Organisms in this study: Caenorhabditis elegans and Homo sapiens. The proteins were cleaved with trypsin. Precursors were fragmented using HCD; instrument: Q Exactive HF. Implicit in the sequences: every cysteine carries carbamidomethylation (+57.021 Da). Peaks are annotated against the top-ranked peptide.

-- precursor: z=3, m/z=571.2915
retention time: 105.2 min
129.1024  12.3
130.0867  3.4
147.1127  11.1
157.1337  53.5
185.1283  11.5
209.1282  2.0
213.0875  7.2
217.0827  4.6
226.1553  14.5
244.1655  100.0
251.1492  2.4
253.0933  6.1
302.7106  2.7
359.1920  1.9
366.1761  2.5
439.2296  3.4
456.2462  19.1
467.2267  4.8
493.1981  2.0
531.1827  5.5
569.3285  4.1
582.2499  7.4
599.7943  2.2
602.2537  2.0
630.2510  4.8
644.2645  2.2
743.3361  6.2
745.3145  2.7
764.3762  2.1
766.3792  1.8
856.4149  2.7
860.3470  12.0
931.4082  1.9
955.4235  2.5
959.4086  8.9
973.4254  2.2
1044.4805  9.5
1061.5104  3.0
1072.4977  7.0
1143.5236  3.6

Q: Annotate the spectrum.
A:
147.1127: y1 +K
244.1655: y2 +P
359.1920: y3 +D
456.2462: y4 +P
569.3285: y5 +I
1061.5104: y9
599.7943: y10²⁺ +H
764.3762: y13²⁺ +SEL
185.1283: b2 +AL
766.3792: b7
1044.4805: b9 +YD
1143.5236: b10 +V
129.1024: y1-H2O
130.0867: y1-NH3
226.1553: y2-H2O
157.1337: a2
213.0875: int. PD
217.0827: int. SE
251.1492: int. LH
253.0933: int. HD
366.1761: int. LHD
467.2267: int. SELH
531.1827: int. HDYD

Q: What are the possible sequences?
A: ALSELHDYDVIPDPK
Confidence: confident

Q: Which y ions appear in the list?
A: y1, y2, y3, y4, y5, y9, y10 and y13.

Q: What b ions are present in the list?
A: b2, b7, b9 and b10.

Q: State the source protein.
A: Cytochrome c oxidase subunit 5A, mitochondrial (cox-5A, P55954, Caenorhabditis elegans), residues 65 to 79.